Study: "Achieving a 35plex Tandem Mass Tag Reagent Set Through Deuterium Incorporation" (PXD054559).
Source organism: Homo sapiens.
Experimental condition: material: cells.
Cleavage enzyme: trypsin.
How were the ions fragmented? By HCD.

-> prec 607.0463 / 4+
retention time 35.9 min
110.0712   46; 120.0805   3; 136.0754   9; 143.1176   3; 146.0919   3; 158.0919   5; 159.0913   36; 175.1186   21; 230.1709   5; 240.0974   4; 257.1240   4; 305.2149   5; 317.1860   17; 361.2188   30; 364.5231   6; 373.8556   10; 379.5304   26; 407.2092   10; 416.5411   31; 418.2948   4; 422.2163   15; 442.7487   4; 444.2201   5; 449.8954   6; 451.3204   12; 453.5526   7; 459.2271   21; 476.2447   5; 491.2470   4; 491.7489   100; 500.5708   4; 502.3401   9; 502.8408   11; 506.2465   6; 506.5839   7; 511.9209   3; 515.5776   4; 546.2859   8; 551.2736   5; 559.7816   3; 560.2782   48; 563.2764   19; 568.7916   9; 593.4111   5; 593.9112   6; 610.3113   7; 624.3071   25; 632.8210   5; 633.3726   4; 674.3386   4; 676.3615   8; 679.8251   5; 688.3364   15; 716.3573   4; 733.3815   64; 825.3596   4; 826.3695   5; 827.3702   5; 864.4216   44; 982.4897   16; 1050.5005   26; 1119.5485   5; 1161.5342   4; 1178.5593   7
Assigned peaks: 110.0712 -> imm H | 136.0754 -> imm Y | 158.0919 -> y1-NH3 | 159.0913 -> imm W | 175.1186 -> y1 | 257.1240 -> internal QQ | 305.2149 -> cleaved tag | 317.1860 -> b3^2 | 361.2188 -> y3 | 373.8556 -> b7^3 | 416.5411 -> b8^3 | 459.2271 -> b9^3 | 476.2447 -> y4 | 491.7489 -> b6^2 | 551.2736 -> b7-H2O^2 | 560.2782 -> b7^2 | 563.2764 -> y5 | 624.3071 -> b8^2 | 676.3615 -> y6 | 679.8251 -> b9-NH3^2 | 688.3364 -> b9^2 | 716.3573 -> y7-NH3 | 733.3815 -> y7 | 864.4216 -> y8 | 982.4897 -> b6 | 1050.5005 -> y9 | 1119.5485 -> b7 | 1161.5342 -> y10-NH3 | 1178.5593 -> y10
Shortlist:
- [+304.2071]-RGDYADHQQWMGLSDSVR - 0.99
Modifications: a TMTpro tag on the N-terminus
Chemical formula: C97[13C]7H158N30[15N]2O33S
Mass error: -0.2 ppm
Intensity explained: 74%
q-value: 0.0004
Species: Homo sapiens
Precursor neutral mass: 2424.156 Da